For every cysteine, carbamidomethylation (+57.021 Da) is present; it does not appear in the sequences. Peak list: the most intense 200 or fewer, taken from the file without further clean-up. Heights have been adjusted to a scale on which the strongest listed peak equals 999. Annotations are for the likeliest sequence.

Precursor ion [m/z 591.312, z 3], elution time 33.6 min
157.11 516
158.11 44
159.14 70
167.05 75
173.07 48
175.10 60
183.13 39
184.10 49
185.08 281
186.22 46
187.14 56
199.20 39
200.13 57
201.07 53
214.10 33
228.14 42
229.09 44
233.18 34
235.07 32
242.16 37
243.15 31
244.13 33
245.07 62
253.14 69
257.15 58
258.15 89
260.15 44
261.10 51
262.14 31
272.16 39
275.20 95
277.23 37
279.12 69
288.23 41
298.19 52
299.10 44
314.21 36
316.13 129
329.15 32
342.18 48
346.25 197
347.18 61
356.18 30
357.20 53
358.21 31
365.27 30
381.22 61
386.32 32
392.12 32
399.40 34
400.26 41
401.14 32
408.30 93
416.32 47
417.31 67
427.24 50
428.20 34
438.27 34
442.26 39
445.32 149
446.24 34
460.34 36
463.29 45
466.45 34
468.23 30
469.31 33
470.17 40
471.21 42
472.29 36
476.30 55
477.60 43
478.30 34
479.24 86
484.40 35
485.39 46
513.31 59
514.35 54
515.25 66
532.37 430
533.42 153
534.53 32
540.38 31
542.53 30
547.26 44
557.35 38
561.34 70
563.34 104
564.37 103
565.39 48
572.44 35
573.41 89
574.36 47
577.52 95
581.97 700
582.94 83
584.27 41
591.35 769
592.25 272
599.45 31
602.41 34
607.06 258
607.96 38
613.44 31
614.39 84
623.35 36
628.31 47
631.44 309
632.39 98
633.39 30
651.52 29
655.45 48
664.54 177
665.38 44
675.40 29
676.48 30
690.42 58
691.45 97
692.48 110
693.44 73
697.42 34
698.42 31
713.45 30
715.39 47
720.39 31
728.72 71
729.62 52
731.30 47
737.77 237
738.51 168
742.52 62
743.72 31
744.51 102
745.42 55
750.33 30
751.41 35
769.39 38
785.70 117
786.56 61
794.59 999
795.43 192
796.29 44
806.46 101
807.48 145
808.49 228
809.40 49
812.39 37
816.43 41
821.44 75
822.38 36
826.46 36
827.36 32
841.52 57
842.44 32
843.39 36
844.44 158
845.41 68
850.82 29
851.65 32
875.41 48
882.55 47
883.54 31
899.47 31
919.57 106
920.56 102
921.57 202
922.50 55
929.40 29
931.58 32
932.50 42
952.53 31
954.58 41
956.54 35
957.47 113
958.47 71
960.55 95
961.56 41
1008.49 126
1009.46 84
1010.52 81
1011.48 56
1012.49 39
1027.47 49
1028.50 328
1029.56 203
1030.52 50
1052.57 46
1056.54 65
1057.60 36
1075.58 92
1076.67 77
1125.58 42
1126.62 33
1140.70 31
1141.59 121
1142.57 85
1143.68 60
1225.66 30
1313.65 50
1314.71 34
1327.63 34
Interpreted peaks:
- 157.11: a2
- 185.08: b2
- 258.15: y2-NH3
- 275.20: y2
- 298.19: b3
- 316.13: y6(2+)
- 346.25: y3
- 445.32: y4 or b4
- 532.37: y5
- 533.42: y5 iso1
- 607.06: y11(2+)
- 614.39: y6-NH3
- 631.44: y6
- 632.39: y6 iso1
- 664.54: y12(2+) or b12(2+)
- 697.42: b6
- 737.77: y13(2+)
- 744.51: y7
- 745.42: y7 iso1
- 794.59: y14(2+)
- 812.39: b7
- 899.47: b8
- 960.55: y9
- 961.56: y9 iso1
- 1028.50: b9
- 1029.56: b9 iso1
- 1075.58: y10
- 1076.67: y10 iso1
- 1141.59: b10
- 1142.57: b10 iso1
Proposed peptide: AILFN[+0.9840]HDSEIVSVAQK (probable, 95%)
Formula: C79H126N20O26; Share of listed intensity explained: 34%; Cleavages seen: 11 of 15; Measured neutral mass: 1770.914 Da

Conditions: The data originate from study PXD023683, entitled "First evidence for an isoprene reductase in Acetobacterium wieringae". Experimental condition: organism: enrichment culture (Acetobacterium wieringae and Comamonas sp.); material: cells; medium: H2/bicarbonate minimal medium; treatment: isoprene; time: 10 days. Protein cleavage by trypsin. Measured on Orbitrap Fusion Lumos (HCD). Fragment masses are of low resolution, good to about 0.5 m/z.